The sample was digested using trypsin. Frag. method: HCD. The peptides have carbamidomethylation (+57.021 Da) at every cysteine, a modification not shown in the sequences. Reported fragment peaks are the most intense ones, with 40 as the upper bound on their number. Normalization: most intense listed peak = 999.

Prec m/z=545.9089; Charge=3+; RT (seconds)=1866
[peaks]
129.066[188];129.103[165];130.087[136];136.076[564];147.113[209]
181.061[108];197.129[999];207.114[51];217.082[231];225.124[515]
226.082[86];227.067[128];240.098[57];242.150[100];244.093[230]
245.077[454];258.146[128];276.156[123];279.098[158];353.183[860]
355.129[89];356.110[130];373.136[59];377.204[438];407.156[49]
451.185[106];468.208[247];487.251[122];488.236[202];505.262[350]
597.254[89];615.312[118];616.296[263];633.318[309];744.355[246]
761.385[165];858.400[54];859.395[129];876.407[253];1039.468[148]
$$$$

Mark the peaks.
197.129 a2 | 353.183 b3 | 136.076 imm. Y | 225.124 b2 | 245.077 internal DE | 377.204 y3 | 505.262 y4 | 633.318 y5 | 616.296 y5-NH3 | 876.407 y7 | 468.208 b4 | 744.355 y6-NH3 | 217.082 internal DE-CO | 244.093 internal QD | 147.113 y1 | 488.236 y4-NH3 | 761.385 y6 | 129.103 y1-H2O | 279.098 internal YD | 1039.468 y8 | 130.087 y1-NH3 | 227.067 internal DE-H2O | 258.146 y2-H2O | 276.156 y2 | 487.251 y4-H2O | 615.312 y5-H2O | 451.185 b4-NH3 | 242.150 internal LQ | 597.254 b5 | 373.136 internal QDE | 858.400 y7-H2O | 207.114 b2-H2O | 407.156 internal YDQ

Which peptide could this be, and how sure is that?
1. (pyro)-QLQDEYDQQQTEK - secure, 99%